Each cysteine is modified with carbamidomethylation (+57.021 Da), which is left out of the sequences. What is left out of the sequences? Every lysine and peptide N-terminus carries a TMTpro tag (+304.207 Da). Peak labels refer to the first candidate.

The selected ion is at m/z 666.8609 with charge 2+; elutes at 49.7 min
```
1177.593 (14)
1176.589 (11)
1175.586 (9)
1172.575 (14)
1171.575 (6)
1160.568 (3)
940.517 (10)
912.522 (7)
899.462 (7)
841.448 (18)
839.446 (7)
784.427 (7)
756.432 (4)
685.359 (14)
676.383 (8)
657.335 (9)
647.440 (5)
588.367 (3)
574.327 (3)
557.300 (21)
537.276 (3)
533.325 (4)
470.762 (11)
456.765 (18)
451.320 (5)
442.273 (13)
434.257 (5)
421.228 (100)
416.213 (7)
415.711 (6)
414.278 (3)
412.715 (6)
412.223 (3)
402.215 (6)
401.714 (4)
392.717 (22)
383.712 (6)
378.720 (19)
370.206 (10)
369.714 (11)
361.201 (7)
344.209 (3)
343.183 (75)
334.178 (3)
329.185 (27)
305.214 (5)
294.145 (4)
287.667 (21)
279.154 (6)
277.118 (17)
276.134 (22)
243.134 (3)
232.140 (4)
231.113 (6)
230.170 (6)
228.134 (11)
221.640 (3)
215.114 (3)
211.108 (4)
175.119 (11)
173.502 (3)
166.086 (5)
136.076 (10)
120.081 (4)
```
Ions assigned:
y1 175.119
y2 232.140
y5 657.335
y7 899.462
b1 434.257
b3 676.383
b4 839.446
y2-NH3 215.114
imm Y 136.076
cleaved tag 305.214
ID: ELEYYVGR (high, 90%)
PTMs: only the fixed ones; Calculated monoisotopic mass: 1331.7046 Da; Mass error: +2.0 ppm; Share of listed intensity explained: 10%; Backbone bonds with an ion: 5 of 7; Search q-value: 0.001; Protein: NPC intracellular cholesterol transporter 1 (Npc1, G3V7K5); Protein positions: 144-151; Species: Rattus norvegicus

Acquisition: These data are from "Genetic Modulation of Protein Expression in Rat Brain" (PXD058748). Organism: Rattus norvegicus. Sample conditions: material: whole brain. Digestion was done with trypsin. The fragmentation method was HCD, and the measurements were made on Orbitrap Fusion.